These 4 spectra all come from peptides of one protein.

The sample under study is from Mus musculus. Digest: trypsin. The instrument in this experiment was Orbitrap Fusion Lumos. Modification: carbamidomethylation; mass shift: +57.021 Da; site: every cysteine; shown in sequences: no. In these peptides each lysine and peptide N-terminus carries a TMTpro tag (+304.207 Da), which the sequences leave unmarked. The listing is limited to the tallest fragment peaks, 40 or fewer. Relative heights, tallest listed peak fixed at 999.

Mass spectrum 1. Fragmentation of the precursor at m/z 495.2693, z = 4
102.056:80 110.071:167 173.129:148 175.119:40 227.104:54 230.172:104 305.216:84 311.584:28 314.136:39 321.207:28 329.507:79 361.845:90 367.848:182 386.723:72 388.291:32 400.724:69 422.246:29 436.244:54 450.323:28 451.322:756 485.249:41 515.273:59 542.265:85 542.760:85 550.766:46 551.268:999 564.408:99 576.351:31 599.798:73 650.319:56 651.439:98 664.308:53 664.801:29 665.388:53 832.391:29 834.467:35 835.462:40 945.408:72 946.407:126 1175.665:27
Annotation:
mz,ion
451.322,y1
564.408,y2
651.439,y3
576.351,b2
400.724,b4^2
436.244,b5^2
329.507,b6^3
551.268,b7^2
367.848,b7^3
599.798,b8^2
664.308,b9^2
485.249,b6-NH3^2
542.265,b7-H2O^2
542.760,b7-NH3^2
227.104,int PE
314.136,int PES
102.056,immonium E
110.071,immonium H
305.216,intact tag
Leading candidate: RDSHADDPESIK 99%

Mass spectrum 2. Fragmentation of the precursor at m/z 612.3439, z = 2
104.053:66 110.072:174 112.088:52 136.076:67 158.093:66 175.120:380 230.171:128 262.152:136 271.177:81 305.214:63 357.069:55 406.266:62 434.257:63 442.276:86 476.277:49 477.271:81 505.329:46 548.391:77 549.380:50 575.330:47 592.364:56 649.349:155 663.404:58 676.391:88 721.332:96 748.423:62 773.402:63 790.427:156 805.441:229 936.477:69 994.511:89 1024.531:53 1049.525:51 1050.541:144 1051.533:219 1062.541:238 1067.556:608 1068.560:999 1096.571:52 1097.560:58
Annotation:
mz,ion
175.120,y1
575.330,y5
676.391,y6
790.427,y7
434.257,b1
649.349,b3
748.423,b4
805.441,b5
936.477,b6
158.093,y1-NH3
271.177,y2-NH3
773.402,y7-NH3
406.266,a1
104.053,immonium M
112.088,immonium R-NH3
305.214,intact tag
Leading candidate: ENTVGMLR 99%

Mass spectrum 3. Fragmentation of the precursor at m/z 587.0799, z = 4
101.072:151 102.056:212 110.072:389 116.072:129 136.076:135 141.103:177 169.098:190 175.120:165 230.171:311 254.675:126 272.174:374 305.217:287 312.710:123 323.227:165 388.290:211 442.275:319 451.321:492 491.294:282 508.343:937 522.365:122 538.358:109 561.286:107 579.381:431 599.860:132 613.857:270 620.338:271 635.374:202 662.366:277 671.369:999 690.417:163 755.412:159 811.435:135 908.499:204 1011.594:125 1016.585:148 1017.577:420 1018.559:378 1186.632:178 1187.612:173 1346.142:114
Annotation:
mz,ion
451.321,y1
508.343,y2
254.675,y2^2
579.381,y3
491.294,b1
620.338,b2
613.857,b5^2
671.369,b6^2
755.412,b8^2
690.417,y4-NH3
662.366,b6-H2O^2
141.103,int PA-CO
169.098,int PA
635.374,int SKD
101.072,immonium Q
102.056,immonium E
305.217,intact tag
Leading candidate: WESSKDPAEQAGK 99%

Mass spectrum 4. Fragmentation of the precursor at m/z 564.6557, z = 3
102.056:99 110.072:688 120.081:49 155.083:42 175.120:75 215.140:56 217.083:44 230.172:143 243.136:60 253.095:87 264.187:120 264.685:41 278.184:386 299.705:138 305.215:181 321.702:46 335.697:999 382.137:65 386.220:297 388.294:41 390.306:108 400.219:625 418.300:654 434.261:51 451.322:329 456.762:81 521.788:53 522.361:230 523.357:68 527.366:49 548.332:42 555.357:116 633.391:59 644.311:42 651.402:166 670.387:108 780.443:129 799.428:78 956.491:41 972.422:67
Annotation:
mz,ion
451.322,y1
522.361,y2
651.402,y3
780.443,y4
418.300,b1
555.357,b2
278.184,b2^2
670.387,b3
335.697,b3^2
799.428,b4
400.219,b4^2
456.762,b5^2
633.391,y3-H2O
390.306,a1
527.366,a2
215.140,int EL-CO
243.136,int EL
253.095,int HD
382.137,int HDE
102.056,immonium E
110.072,immonium H
305.215,intact tag
Leading candidate: LHDELEEAK 99%

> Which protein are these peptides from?
Eukaryotic translation initiation factor 4 gamma 3 (Eif4g3, Q80XI3).